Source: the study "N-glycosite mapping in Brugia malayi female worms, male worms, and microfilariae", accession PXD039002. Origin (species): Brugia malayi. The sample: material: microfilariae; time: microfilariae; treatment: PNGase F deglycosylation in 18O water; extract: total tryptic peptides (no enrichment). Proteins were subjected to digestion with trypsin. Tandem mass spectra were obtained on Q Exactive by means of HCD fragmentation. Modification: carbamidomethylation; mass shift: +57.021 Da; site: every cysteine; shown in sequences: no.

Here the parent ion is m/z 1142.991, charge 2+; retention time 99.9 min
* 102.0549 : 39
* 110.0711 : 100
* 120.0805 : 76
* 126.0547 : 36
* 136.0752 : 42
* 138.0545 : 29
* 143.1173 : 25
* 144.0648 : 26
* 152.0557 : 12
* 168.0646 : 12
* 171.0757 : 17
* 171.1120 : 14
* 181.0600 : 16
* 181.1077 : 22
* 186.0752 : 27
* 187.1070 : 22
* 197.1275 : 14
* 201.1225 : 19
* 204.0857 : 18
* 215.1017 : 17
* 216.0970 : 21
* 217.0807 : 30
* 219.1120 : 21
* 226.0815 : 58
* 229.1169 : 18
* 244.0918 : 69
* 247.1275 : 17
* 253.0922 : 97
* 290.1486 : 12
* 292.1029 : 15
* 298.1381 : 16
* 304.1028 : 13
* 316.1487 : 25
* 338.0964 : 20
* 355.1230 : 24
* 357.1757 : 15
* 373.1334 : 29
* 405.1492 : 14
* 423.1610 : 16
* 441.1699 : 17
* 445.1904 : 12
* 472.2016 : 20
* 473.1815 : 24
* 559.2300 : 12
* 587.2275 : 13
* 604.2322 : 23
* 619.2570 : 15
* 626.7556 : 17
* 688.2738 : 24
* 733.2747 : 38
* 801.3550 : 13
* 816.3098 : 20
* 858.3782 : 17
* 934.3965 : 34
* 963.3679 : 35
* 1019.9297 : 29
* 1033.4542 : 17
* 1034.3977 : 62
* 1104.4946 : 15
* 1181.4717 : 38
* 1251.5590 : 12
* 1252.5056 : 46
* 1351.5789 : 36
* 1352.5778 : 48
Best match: HDSTYETEAFAVTDVENELD
Confidence in the match: high, 99%
Chemical formula: C97H141N23O41 | From protein: ATP-dependent 6-phosphofructokinase (Bm8557, A0A0H5S2N9) | Residues: 830-849 | Protein's organism: Brugia malayi | Stretches of unproven order: H1-D2, S3-T4, T7-E8, T13-V15, E16-E18, L19-D20
Ion assignments: 102.0549 Imm-E; 110.0711 Imm-H; 120.0805 Imm-F; 136.0752 Imm-Y; 143.1173 internal-AV-CO; 171.1120 internal-AV; 187.1070 internal-DV-CO; 201.1225 internal-VT; 215.1017 internal-DV; 216.0970 internal-EN-CO; 217.0807 internal-TD; 219.1120 internal-AF; 226.0815 internal-EN-H2O; 229.1169 y2-H2O; 244.0918 internal-EN; 247.1275 y2; 253.0922 b2; 290.1486 internal-AFA; 298.1381 internal-VTD-H2O; 316.1487 internal-VTD; 355.1230 internal-ENE-H2O; 357.1757 internal-NEL; 373.1334 internal-ENE; 423.1610 b4-H2O; 441.1699 b4; 445.1904 internal-TDVE; 472.2016 y4-H2O; 473.1815 y4-NH3; 604.2322 b5; 619.2570 y5; 626.7556 b11^2+; 733.2747 b6; 816.3098 b7-H2O; 934.3965 y8; 963.3679 b8; 1019.9297 b18^2+; 1033.4542 y9; 1034.3977 b9; 1104.4946 y10; 1181.4717 b10; 1251.5590 y11; 1252.5056 b11; 1351.5789 b12; 1352.5778 b12 M+1